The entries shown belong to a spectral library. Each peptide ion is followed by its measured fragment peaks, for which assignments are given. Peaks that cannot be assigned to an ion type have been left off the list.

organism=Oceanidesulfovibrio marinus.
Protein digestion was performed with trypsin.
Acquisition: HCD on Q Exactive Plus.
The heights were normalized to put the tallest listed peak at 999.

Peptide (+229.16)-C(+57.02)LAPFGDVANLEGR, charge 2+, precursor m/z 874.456
112.087	26	immonium R-17
157.108	18	y1-18
158.092	43	y1-17
175.119	106	y1
215.114	23	y2-17
230.170	303	cleaved tag
232.140	401	y2
344.156	39	y3-17
361.182	36	y3
362.205	168	a1
390.200	616	b1
417.177	52	int(PFGD)
474.266	36	y4
475.290	142	a2
503.285	568	b2
546.328	129	a3
571.284	36	y5-17
574.322	999	b3
587.795	23	y11^2
588.309	31	y5
659.350	44	y6
671.374	19	b4
758.415	478	y7
790.451	18	a5
818.442	53	b5
856.417	15	y8-17
865.451	53	parent-18^2
865.942	94	parent-17^2
930.464	54	y9
990.493	343	b7
1077.532	29	y10
1089.560	60	b8
1157.556	26	y11-17
1160.598	62	b9
1174.585	750	y11
1245.621	269	y12
1274.640	45	b10
1358.706	165	y13
1387.715	26	b11
1516.769	49	b12
Posterior probability: 99%